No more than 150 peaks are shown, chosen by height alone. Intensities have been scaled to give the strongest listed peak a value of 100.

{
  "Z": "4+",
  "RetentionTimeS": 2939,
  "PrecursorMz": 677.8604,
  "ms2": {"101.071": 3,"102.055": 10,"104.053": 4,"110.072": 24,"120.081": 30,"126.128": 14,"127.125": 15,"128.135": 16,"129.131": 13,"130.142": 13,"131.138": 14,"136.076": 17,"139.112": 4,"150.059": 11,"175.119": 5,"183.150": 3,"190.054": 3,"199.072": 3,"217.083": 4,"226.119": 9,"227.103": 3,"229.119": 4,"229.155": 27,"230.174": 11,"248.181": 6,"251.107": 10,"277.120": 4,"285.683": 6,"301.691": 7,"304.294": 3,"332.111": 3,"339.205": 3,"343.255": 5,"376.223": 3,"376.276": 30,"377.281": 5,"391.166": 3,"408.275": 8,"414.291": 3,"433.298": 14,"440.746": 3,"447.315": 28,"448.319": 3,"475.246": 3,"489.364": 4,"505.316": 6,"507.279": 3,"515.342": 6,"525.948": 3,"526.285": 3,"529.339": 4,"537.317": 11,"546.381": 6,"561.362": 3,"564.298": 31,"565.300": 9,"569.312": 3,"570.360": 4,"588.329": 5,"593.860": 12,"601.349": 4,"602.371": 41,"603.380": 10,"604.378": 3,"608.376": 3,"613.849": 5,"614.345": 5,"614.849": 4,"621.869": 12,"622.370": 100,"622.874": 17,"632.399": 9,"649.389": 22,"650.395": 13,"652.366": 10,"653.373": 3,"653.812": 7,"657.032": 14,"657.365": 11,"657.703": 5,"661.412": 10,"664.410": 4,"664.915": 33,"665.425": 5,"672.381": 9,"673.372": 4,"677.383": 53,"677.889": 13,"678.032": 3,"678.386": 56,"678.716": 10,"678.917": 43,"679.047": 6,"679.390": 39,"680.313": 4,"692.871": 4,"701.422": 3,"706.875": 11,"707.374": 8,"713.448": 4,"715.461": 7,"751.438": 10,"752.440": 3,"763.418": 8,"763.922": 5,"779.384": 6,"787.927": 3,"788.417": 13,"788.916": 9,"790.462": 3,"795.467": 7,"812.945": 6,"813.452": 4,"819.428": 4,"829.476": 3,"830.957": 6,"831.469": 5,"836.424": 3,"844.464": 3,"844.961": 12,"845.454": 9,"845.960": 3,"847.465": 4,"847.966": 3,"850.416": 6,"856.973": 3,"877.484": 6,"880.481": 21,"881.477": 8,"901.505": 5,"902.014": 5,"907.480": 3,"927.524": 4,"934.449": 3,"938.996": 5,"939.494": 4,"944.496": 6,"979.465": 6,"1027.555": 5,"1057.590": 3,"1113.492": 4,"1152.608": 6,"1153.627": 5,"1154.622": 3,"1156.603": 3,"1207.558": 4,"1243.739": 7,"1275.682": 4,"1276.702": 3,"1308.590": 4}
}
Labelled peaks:
376.276 y1
505.316 y2
602.371 y3
301.691 y3++
715.461 y4
751.438 y11++
343.255 b1
601.349 b3
672.381 b4
819.428 b5
934.449 b6
1207.558 b9
1308.590 b10
673.372 parent-H2O++++
101.071 imm Q
102.055 imm E
104.053 imm M
120.081 imm F
126.128 tag reporter
127.125 tag reporter
128.135 tag reporter
129.131 tag reporter
130.142 tag reporter
131.138 tag reporter
377.281 y1 isotope
603.380 y3 isotope
604.378 y3 2nd isotope
Peptide call: (tmt)-IEEAM(ox)DGSETPQLFTVLPEK(tmt) (confidence 99%)
Modified residues: a TMT 6/10/11-plex tag on the N-terminus, oxidation on M5 and a TMT 6/10/11-plex tag on K20; Calculated monoisotopic mass: 2707.4032 Da; Mass error: +3.4 ppm; Cleavages seen: 11 of 19; Residues whose order the peaks leave open: G7-E9, P11-V16

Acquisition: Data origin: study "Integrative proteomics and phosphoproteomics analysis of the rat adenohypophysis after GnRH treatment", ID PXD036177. Sample: Rattus norvegicus. Conditions of this sample: material: adenohypophysis; multiplexed conditions: negative control and GnRH (gonadorelin) treated. Cleavage enzyme: trypsin. The fragmentation method was HCD, and the measurements were made on Q Exactive HF.